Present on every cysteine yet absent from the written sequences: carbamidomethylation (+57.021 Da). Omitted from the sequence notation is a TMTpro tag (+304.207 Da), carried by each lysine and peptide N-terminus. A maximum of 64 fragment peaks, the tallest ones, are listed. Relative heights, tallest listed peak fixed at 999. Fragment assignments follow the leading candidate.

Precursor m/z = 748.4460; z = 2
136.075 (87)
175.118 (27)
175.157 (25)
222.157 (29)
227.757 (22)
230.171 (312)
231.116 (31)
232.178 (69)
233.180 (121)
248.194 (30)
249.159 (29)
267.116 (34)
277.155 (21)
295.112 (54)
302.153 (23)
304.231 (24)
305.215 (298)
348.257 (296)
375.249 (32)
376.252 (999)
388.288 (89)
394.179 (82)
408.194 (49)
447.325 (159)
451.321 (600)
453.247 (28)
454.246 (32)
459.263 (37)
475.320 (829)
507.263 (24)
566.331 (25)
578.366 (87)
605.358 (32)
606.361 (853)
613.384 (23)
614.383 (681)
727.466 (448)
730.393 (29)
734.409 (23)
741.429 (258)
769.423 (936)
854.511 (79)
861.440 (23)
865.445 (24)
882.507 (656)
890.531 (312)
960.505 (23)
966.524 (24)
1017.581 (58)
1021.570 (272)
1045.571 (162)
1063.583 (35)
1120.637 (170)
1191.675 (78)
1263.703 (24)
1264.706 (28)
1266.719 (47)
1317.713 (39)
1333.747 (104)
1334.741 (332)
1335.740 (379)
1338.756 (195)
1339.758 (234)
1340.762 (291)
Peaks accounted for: {"y1": 451.321, "y2": 614.383, "y3": 727.466, "y4": 890.531, "y5": 1021.570, "y6": 1120.637, "b1": 376.252, "b2": 475.320, "b3": 606.361, "b4": 769.423, "b5": 882.507, "b6": 1045.571, "a1": 348.257, "a2": 447.325, "a3": 578.366, "a4": 741.429, "a5": 854.511, "a6": 1017.581, "internal VM": 231.116, "internal YL-CO": 249.159, "internal MY-CO": 267.116, "internal YL": 277.155, "internal MY": 295.112, "internal VMY": 394.179, "internal MYL": 408.194, "internal VMYL": 507.263, "immonium Y": 136.075, "whole tag": 305.215}
Proposed peptides:
#1 AVMYLYK - firm, 99%
Theoretical neutral mass: 1494.8766 Da
Protein: Protein IWS1 homolog (IWS1, Q96ST2)
Location: 660-666
Measured neutral mass: 1494.877 Da
Stretches of unproven order: none

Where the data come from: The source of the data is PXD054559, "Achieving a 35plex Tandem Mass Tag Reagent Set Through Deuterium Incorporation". The biological material was derived from Homo sapiens. Recorded for this sample: material: cells. Enzymatic digestion was performed using trypsin. Dissociation method: HCD.